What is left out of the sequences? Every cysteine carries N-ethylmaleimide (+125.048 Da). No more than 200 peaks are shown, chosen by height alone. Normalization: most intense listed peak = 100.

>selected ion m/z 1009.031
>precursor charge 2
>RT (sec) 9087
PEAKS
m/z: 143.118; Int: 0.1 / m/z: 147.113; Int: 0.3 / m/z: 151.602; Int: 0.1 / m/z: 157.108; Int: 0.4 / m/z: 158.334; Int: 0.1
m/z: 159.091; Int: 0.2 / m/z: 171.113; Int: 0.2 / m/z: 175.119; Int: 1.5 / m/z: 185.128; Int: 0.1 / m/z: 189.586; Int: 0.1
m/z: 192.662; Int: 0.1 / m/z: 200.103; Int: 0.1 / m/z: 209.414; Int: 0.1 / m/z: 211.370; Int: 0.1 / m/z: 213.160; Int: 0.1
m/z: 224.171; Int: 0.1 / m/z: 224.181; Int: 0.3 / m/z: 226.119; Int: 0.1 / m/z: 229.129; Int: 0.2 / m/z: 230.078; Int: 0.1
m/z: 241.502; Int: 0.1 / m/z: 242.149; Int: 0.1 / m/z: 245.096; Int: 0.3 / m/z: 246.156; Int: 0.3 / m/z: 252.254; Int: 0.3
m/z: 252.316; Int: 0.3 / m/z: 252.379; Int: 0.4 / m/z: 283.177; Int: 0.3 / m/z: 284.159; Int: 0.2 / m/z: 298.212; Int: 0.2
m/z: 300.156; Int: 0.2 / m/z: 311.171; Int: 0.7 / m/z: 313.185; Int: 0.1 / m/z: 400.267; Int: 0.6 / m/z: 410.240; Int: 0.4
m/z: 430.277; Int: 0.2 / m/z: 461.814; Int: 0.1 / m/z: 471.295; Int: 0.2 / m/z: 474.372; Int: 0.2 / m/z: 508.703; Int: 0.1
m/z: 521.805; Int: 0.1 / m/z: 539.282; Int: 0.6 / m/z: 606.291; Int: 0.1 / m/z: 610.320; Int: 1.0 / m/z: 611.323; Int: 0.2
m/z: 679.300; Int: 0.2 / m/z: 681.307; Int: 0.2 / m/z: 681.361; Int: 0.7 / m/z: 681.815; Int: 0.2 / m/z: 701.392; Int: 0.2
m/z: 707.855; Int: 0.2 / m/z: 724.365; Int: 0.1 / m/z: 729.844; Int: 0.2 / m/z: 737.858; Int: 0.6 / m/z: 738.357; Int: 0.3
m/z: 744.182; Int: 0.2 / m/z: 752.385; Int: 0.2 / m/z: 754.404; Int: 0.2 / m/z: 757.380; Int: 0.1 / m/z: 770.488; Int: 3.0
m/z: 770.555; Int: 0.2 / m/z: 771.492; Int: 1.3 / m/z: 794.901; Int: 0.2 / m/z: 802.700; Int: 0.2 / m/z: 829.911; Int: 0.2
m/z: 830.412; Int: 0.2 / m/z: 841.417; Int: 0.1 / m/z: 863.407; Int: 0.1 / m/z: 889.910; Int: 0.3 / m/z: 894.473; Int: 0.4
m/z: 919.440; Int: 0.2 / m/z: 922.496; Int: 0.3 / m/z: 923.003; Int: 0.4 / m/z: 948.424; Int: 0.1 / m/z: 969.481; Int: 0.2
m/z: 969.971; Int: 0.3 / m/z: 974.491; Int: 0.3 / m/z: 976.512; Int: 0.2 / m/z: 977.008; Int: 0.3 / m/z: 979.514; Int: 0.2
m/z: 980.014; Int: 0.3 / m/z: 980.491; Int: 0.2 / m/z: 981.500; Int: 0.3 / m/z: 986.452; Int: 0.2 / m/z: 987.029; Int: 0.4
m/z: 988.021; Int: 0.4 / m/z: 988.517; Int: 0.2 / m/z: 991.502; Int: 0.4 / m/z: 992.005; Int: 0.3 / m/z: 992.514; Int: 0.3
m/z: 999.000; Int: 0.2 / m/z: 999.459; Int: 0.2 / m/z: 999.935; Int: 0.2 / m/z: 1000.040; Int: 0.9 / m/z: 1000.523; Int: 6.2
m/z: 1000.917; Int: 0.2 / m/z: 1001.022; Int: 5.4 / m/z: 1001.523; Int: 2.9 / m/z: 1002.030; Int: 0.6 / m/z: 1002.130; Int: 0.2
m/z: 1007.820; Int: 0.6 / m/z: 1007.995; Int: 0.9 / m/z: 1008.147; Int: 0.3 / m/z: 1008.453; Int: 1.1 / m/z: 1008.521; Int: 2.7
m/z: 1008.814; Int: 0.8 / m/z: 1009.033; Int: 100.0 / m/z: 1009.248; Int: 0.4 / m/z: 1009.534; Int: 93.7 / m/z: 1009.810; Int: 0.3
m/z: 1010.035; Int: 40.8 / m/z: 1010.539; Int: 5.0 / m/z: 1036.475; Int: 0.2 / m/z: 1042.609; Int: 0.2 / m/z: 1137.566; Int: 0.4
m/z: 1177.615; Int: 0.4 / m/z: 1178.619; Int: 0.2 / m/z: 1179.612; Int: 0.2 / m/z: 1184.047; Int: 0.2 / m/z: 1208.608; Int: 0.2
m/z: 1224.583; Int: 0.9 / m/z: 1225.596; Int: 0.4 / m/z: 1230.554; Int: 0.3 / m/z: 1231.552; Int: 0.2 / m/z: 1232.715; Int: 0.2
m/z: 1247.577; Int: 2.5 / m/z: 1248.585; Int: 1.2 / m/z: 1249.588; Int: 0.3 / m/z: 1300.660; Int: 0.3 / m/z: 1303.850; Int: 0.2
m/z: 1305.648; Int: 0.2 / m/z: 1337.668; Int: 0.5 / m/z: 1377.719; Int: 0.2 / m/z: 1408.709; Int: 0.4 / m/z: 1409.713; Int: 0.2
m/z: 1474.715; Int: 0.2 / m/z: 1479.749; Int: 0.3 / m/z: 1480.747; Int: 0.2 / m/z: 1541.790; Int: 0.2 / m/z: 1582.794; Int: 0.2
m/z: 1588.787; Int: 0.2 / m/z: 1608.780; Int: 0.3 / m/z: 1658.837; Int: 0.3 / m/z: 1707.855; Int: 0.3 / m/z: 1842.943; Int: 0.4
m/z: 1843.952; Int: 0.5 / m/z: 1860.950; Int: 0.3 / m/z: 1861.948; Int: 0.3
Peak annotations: [(175.119, "y1+"), (246.156, "y2+"), (430.277, "y4+"), (770.488, "y7+"), (1377.719, "y12+"), (1860.950, "y16+"), (754.404, "b6+"), (841.417, "b7+"), (969.481, "b8+"), (1247.577, "b10+"), (681.307, "b11++"), (1474.715, "b12+"), (737.858, "b12++"), (1658.837, "b14+"), (829.911, "b14++"), (1842.943, "b16+"), (157.108, "y1-H2O+"), (229.129, "y2-NH3+"), (1230.554, "b10-NH3+"), (1000.040, "precursor-H2O++"), (1000.523, "precursor-NH3++"), (1009.033, "precursor++"), (185.128, "internal-LA"), (230.078, "internal-DN"), (242.149, "internal-QI"), (298.212, "internal-LLA"), (738.357, "b12++ iso1"), (771.492, "y7+ iso1"), (830.412, "b14++ iso1"), (1001.022, "precursor-NH3++ iso1"), (1001.523, "precursor-NH3++ iso2"), (1002.030, "precursor-NH3++ iso3"), (1009.534, "precursor++ iso1"), (1010.035, "precursor++ iso2"), (1010.539, "precursor++ iso3"), (1231.552, "b10-NH3+ iso1"), (1248.585, "b10+ iso1"), (1249.588, "b10+ iso2"), (1843.952, "b16+ iso1"), (1861.948, "y16+ iso1")]
Sequences that fit:
1. RQNQINSQYDNLLALAR (near certain)
Modifications: none | Molecular formula: C85H141N29O28 | Bonds covered: 12 of 16 | Protein's organism: Drosophila melanogaster | Measured neutral mass: 2016.047 Da

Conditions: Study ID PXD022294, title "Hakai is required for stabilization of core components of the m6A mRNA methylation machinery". Origin (species): Drosophila melanogaster. Recorded for this sample: strain: S2R+; material: cells; genotype: control knockdown (lacZ dsRNA). Digested with trypsin. MS/MS on Q Exactive Plus, fragmentation by HCD.